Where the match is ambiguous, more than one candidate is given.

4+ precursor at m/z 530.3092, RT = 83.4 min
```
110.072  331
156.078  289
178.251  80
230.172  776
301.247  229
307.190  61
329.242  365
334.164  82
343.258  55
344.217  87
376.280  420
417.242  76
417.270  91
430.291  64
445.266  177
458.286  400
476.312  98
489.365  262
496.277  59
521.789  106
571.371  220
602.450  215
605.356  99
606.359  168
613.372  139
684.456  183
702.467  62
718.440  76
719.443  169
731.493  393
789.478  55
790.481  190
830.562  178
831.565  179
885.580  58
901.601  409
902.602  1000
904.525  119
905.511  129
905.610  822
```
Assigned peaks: 230.172 cleaved tag, 376.280 y1, 110.072 imm H, 417.242 b5-H2O^2+, 496.277 b2
Top candidate: [TMT6plex]-EHLEINLTIPHSEK[TMT6plex] - 0.60

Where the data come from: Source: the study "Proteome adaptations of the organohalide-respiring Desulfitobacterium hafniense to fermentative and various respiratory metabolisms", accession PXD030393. Taxonomy: Desulfitobacterium hafniense DCB-2. The proteins underwent trypsin digestion. Mass spectrometer Orbitrap Fusion Lumos, fragmentation HCD.